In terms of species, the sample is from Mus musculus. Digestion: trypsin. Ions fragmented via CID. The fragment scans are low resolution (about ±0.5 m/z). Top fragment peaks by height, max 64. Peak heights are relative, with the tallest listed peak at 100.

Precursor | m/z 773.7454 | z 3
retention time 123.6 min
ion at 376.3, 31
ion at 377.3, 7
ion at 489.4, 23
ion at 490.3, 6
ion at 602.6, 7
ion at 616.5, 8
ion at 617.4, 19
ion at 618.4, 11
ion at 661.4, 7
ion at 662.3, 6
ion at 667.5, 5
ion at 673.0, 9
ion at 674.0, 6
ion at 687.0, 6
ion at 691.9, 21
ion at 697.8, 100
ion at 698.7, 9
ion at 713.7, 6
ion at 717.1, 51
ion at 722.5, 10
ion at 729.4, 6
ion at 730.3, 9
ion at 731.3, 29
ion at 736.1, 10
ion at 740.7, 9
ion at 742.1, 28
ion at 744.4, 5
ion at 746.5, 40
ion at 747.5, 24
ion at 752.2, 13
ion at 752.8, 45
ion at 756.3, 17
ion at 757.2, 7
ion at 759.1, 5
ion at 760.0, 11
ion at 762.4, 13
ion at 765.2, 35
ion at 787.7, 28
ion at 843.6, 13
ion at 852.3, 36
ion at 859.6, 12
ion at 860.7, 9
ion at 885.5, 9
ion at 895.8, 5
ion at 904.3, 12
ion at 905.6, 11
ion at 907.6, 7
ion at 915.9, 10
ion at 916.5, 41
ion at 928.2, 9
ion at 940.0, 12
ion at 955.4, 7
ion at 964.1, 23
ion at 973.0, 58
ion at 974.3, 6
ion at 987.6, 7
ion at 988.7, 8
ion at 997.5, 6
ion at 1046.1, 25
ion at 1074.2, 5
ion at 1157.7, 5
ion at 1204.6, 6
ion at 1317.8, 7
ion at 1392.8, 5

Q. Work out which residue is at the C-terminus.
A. That is lysine (K).

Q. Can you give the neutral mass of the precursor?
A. 2318.214 Da, calculated as (m/z − 1.00728) × 3.

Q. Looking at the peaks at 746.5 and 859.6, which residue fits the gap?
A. A gap of 113.1 fits leucine or isoleucine (L/I), residue mass 113.1.

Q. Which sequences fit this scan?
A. NDPDAGK(tmt)EFEQIEQLK(tmt) [confident, 99%]

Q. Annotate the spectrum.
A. {"376.3": "y1", "377.3": "y1 iso1", "489.4": "y2", "490.3": "y2 iso1", "602.6": "b9^2+", "617.4": "y3", "697.8": "y14^3+", "729.4": "y4-17", "731.3": "b11^2+", "736.1": "y15^3+", "746.5": "y4", "747.5": "y4 iso1", "787.7": "b12^2+", "852.3": "b13^2+", "859.6": "y5", "904.3": "y11^2+", "915.9": "b14^2+", "973.0": "b15^2+", "987.6": "y6", "1392.8": "y9"}

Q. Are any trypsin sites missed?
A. The enzyme failed to cut after K7, giving a count of 1.

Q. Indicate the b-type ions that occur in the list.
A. b9, b11, b12, b13, b14 and b15.

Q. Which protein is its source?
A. Embigin (Emb, P21995), residues 293 to 308.

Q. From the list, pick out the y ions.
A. y1, y2, y3, y4, y5, y6, y9, y11, y14 and y15.